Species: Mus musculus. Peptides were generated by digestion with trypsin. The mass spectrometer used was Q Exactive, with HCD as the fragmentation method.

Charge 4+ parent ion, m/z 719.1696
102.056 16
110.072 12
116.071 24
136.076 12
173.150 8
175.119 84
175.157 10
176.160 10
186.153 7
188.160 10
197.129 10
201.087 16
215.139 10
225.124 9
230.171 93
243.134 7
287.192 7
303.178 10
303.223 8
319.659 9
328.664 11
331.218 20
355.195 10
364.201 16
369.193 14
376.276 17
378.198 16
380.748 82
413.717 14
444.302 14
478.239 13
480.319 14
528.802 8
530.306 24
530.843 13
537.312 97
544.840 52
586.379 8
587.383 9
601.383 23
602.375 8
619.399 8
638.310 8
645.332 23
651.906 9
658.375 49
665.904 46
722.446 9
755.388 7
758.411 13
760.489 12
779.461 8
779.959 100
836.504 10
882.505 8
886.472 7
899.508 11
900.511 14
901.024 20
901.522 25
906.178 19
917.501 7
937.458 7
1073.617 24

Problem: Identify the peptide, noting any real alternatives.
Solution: {"[TMT6plex]-TLTGK[TMT6plex]EIEIDIEPTDK[TMT6plex]VER": "confident, 99%"}

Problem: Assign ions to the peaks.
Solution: {"779.959": "b10(2+)", "537.312": "y7(2+)", "230.171": "cleaved tag", "175.119": "y1", "380.748": "y4(2+)", "544.840": "b6(2+)", "658.375": "y9(2+)", "665.904": "b8(2+)", "901.522": "b12(2+) M+1", "1073.617": "y7", "601.383": "b7(2+)", "331.218": "b1", "901.024": "b12(2+)", "102.056": "E immonium", "900.511": "b18(3+)", "480.319": "b5(2+)", "444.302": "b2", "760.489": "y4", "899.508": "internal PTDK[TMT6plex]VE", "215.139": "internal LT", "836.504": "b11(2+)", "197.129": "internal LT-H2O", "722.446": "b9(2+)", "225.124": "internal EI-H2O", "602.375": "b4", "528.802": "y7-NH3(2+)", "303.223": "a1", "586.379": "internal K[TMT6plex]VE", "243.134": "internal EI"}

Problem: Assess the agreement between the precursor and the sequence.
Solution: The calculated m/z equals 719.1664; accordingly, the error equals +4.4 ppm.